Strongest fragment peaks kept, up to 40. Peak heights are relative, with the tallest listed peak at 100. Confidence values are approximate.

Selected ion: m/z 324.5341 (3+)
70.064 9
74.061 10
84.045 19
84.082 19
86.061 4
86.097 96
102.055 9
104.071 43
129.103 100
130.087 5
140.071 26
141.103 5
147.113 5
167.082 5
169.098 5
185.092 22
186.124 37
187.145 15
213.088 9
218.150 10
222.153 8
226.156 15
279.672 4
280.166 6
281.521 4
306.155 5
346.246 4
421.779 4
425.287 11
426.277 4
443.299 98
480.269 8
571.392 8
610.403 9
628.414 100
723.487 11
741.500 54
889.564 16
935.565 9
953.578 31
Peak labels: 147.113 y1, 74.061 y1 2+, 218.150 y2, 346.246 y3, 443.299 y4, 222.153 y4 2+, 571.392 y5, 628.414 y6, 741.500 y7, 421.779 y8 2+, 281.521 y8 3+, 129.103 y1-H2O, 130.087 y1-NH3, 425.287 y4-H2O, 426.277 y4-NH3, 213.088 b2-H2O, 102.055 a1, 186.124 int. GK, 226.156 int. KP, 70.064 imm(P), 84.045 imm(E-H2O), 84.082 imm(K-NH3), 86.097 imm(L/I)
Proposed sequence: ETLGKPKAK (confidence 99%)
Modifications: none; Mass error: -0.7 ppm; Bonds covered: 8 of 8; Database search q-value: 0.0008; Protein's organism: Homo sapiens; Measured neutral mass: 970.580 Da; Order not shown by the fragments: none

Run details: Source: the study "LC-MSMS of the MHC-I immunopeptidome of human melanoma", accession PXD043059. The sample under study is from Homo sapiens. Recorded for this sample: extract: MHC class I immunoprecipitated peptides. Undigested sample; no protease applied. Data were collected on orbitrap.